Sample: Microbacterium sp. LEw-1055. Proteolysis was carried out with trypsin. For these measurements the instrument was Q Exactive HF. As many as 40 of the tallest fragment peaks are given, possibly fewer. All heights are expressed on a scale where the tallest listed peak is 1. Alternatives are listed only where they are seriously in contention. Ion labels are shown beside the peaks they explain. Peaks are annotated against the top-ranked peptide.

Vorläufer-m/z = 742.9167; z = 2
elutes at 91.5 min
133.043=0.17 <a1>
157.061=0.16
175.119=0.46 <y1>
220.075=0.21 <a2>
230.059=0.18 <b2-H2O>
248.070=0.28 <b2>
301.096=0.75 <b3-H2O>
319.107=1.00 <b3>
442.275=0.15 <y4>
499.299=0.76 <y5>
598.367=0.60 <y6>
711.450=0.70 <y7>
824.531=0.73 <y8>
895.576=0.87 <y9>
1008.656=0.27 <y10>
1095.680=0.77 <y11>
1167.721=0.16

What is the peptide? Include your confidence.
C[Carbamidomethyl]SAASLAILVGPVAR
Assignment confidence: secure, 99%

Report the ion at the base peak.
The peak at m/z 319.107 is the ion b3, which here means the first 3 residues (CSA), charge 1+.

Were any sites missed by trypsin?
No, none.

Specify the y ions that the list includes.
y1, y4, y5, y6, y7, y8, y9, y10 and y11.